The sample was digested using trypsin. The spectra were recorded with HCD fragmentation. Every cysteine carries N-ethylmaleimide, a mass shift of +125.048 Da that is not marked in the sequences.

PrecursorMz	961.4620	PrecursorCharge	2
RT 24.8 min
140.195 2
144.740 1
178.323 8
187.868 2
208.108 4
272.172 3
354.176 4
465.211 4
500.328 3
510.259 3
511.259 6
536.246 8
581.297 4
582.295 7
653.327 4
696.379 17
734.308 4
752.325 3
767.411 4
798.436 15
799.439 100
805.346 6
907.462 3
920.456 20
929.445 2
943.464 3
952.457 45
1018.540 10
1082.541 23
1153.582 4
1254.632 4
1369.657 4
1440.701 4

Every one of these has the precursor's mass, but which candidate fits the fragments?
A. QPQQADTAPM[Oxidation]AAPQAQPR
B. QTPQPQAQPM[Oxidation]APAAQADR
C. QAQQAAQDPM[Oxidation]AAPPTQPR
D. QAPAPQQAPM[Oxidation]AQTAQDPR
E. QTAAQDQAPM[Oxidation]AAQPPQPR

Answer: A
The matched b and y ions number 9 for A, 0 for B, 1 for C, 1 for D and 1 for E.

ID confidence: near certain
Interpreted peaks: 208.108 [b2-H2O]; 272.172 [y2]; 354.176 [b3]; 465.211 [b4-NH3]; 536.246 [b5-NH3]; 582.295 [y5-NH3]; 696.379 [y6]; 752.325 [b7-NH3]; 767.411 [y7]; 952.457 [precursor-H2O++]; 1018.540 [y10-CH4SO]; 1082.541 [y10]; 1153.582 [y11]; 1254.632 [y12]; 1369.657 [y13]; 1440.701 [y14]